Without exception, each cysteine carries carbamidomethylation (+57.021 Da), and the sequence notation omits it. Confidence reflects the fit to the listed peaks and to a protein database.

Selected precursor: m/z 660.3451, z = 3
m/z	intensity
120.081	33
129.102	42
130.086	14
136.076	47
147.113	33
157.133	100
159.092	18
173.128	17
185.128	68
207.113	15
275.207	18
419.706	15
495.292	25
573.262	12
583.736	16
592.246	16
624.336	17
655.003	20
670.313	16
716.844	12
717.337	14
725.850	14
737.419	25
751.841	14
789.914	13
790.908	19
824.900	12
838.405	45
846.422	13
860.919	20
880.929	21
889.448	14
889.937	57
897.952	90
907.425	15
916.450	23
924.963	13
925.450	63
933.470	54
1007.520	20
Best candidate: LASELNHVQEVLEGYKK + a sodium ion in place of a proton (+21.982 Da) (site open)
How sure: 40%
Next best: anything else [60%]
Precursor neutral mass: 1978.013 Da
Peak assignments:
129.102: y1-H2O
130.086: y1-NH3
136.076: imm Y
147.113: y1
157.133: a2
185.128: b2
275.207: y2
495.292: y4
624.336: y5
737.419: y6
889.448: y15-NH3++
897.952: y15++
924.963: y16-NH3++
933.470: y16++

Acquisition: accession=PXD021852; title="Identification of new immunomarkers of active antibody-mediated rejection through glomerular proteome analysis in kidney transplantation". The sample was sourced from Homo sapiens. The sample was digested using trypsin. Instrument of acquisition: Orbitrap Fusion Lumos.